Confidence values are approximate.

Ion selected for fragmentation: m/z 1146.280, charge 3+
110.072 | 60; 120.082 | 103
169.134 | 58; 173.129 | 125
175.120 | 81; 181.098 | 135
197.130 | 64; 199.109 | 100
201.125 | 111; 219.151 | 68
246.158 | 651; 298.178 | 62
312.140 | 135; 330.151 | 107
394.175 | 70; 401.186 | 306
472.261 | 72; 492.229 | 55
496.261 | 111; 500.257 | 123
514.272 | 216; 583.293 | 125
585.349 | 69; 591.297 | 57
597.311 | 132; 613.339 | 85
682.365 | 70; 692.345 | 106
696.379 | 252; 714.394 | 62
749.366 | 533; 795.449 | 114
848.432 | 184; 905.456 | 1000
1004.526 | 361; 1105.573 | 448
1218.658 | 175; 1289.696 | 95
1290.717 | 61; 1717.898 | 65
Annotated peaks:
* 120.082 = immonium F
* 169.134 = internal VP-CO
* 173.129 = internal TV-CO
* 175.120 = y1
* 181.098 = y3++
* 197.130 = internal VP
* 199.109 = internal PT
* 201.125 = internal TV
* 246.158 = y2
* 298.178 = internal VPT
* 312.140 = internal PTM-H2O
* 330.151 = internal PTM
* 401.186 = internal PTMA
* 492.229 = y4
* 514.272 = internal PTMAL
* 591.297 = y5
* 692.345 = y6
* 749.366 = y7
* 848.432 = y8
* 905.456 = y9
* 1004.526 = y10
* 1105.573 = y11
* 1218.658 = y12
* 1289.696 = y13
* 1717.898 = y17
Likeliest peptide: (ac)-TILANARFFDGELTKVPTMALTVGVGTVMDAR (confidence 0.85)
Chemical formula: C152H250N40O46S2
Share of listed intensity explained: 78%
Bond coverage: 14 of 31
Taxon: Homo sapiens
Observed mass: 3435.818 Da
Stretches of unproven order: T1-K15, V16-M19

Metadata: Sampled organism(s): Homo sapiens. The fragmentation method was HCD.